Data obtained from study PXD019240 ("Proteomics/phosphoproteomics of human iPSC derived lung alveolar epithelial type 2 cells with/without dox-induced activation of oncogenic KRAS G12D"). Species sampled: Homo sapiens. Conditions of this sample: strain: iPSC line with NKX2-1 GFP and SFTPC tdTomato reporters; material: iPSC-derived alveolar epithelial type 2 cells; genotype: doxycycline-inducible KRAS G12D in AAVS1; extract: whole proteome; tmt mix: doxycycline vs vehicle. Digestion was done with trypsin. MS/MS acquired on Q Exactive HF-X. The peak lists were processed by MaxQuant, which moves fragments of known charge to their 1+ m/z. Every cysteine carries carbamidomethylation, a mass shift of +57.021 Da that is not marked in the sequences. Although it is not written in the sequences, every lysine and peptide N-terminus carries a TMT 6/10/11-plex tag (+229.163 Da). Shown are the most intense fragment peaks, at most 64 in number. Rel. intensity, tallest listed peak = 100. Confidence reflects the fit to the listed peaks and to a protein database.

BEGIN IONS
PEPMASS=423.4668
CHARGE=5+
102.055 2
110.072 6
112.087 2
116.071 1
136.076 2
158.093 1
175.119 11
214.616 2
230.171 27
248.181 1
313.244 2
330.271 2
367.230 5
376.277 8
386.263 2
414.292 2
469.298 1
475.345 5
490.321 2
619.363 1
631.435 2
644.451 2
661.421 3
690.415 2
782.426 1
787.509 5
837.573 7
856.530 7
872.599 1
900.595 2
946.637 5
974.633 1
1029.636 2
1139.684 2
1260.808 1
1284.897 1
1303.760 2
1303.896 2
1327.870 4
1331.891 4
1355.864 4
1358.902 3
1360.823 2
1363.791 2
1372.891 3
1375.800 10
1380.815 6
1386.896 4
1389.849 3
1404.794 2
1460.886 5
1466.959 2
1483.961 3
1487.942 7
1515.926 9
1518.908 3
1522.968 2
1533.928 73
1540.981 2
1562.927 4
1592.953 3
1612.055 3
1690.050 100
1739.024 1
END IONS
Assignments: y1 (376.277), y2 (490.321), y3 (619.363), y4 (782.426), y5 (1139.684), b1 (367.230), b3 (837.573), b4 (974.633), b5 (1331.891), a4 (946.637), a5 (1303.896), imm E (102.055), imm H (110.072), imm Y (136.076), cleaved tag (230.171)
Sequence: HIKHKYENK
Confidence in the match: 90%
Also possible: none found
Molecular formula: C86[13C]16H165N21[15N]4O22; Monoisotopic mass: 2112.2979 Da; Intensity explained: 19%; Organism: Homo sapiens; Measured neutral mass: 2112.298 Da